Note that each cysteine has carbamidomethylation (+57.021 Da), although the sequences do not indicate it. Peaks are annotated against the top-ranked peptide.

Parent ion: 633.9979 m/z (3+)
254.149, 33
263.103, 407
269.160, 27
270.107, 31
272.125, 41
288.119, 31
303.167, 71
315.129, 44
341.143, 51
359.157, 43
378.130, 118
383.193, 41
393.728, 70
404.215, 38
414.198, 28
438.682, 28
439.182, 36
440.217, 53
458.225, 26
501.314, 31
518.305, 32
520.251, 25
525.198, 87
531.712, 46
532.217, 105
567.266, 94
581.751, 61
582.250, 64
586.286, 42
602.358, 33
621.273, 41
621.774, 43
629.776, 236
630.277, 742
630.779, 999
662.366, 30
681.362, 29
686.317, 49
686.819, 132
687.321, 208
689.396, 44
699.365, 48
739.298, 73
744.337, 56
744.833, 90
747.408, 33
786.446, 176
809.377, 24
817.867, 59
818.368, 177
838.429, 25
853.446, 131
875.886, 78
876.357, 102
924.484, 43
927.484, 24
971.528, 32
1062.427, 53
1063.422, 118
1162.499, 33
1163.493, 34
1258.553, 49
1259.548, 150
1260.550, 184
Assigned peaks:
786.446 → y8
393.728 → y8++
689.396 → y7
602.358 → y6
971.528 → y10
501.314 → y5
662.366 → y14++
Peptide: GVGMMTPVGVNAPSTAAAIR
P(correct): 75%
Competing matches: -
Measured neutral mass: 1898.972 Da

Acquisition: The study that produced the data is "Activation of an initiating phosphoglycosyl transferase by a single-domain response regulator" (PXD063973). The sample under study is from Myxococcus xanthus DK 1622. Sample details: strain: DK1622 background; material: cells. Digestion of the proteins employed trypsin. Acquired on Orbitrap Exploris 480 with HCD.